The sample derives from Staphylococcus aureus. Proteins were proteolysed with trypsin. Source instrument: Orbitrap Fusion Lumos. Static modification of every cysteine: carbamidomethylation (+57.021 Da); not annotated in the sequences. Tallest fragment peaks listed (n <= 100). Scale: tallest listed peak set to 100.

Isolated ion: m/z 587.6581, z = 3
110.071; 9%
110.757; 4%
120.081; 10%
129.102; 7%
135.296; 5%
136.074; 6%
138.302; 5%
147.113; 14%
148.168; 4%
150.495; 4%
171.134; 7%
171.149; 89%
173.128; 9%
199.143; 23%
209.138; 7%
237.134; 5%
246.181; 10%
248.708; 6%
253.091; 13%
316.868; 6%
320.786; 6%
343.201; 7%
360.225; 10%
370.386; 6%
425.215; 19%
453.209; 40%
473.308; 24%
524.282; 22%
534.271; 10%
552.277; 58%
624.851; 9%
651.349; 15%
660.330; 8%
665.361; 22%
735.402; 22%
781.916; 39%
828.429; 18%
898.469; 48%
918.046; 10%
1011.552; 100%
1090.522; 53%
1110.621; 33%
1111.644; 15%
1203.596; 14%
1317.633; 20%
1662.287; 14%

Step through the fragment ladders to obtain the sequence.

Charge 3+ and m/z 587.6581 put the neutral mass of the precursor at 1759.952 Da.

y ions in order from the C-terminus, measured from water plus a proton (19.018):
y1 147.113: +128.095 = K
y2 246.181: +99.068 = V
y3 360.225: +114.044 = N
y4 473.308: +113.083 = L/I
y6 735.402: +262.094 = maybe D + F, or M + M; order not shown
y7 898.469: +163.067 = Y
y8 1011.552: +113.083 = L/I
y9 1110.621: +99.069 = V
From the final y ion to the whole peptide (MH+): 650.34 = an unassigned stretch

Beginning at a proton (1.007), read the b ions from the N-terminus:
b2 199.143: +198.136 = tentatively V + V
b? 651.349: +452.206 = an unassigned stretch

The steps fix [198.136][452.206]VLY[262.094]LNVK, where a mass stands for residues that they leave open. I and L are not distinguished.

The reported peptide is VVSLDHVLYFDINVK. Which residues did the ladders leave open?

198.136 = VV (calculated 198.137)
452.206 = SLDH (calculated 452.202)
262.094 = FD (calculated 262.095)
Total: 1759.951 Da calculated, 1759.952 Da from the precursor.

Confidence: very strong, 99%
Annotation: 1011.55 y8; 171.15 a2; 898.47 y7; 453.21 SLDH internal; 781.92 y13++; 1110.62 y9; 473.31 y4; 199.14 b2; 735.40 y6; 651.35 b6; 147.11 y1; 253.09 DH internal; 120.08 imm(F); 246.18 y2; 360.23 y3; 110.07 imm(H); 343.20 y3-NH3; 209.14 HV-CO internal; 129.10 y1-H2O; 136.07 imm(Y); 237.13 HV internal